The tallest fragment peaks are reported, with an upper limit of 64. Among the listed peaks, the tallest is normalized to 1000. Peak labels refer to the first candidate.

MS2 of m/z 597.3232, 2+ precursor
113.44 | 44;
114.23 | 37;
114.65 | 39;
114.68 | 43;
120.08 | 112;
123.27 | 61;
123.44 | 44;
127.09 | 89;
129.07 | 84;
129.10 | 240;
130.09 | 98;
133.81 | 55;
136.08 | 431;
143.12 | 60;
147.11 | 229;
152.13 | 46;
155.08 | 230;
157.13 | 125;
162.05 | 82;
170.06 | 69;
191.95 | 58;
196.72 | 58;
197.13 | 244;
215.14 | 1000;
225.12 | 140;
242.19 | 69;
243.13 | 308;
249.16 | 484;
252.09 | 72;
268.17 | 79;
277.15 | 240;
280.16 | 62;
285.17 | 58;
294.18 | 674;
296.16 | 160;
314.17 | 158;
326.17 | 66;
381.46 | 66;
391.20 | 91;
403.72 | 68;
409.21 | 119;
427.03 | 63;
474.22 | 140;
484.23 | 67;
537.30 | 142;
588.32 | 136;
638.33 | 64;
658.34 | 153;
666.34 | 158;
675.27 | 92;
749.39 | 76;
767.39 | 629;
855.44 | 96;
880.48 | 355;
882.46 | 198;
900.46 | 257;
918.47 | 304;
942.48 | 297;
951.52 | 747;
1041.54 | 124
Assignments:
  120.08 imm(F)
  129.10 y1-H2O
  130.09 y1-NH3
  147.11 y1
  215.14 a2
  225.12 b2-H2O
  243.13 b2
  277.15 y2-NH3
  294.18 y2
  296.16 b3-H2O
  314.17 b3
  391.20 y3-H2O
  409.21 y3
  474.22 TEKD internal
  537.30 y4
  588.32 prec-H2O 2+
  666.34 y5
  749.39 y6-H2O
  767.39 y6
  880.48 y7
  882.46 b8-H2O
  900.46 b8
  951.52 y8
Best candidate: EIALTEKDFK (very high, 99%)
Modified residues: none; Mass error: -1.8 ppm; Share of listed intensity explained: 60%; Source protein: YD repeat protein (Fjoh_0606, A5FMC0); Residues: 268-277

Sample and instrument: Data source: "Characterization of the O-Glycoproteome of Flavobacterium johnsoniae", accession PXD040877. The sample was taken from Flavobacterium johnsoniae UW101. Sample details: strain: UW101; extract: SDS-PAGE gel bands, trypsin digest. Protease: trypsin. Instrument used: Orbitrap Fusion Lumos.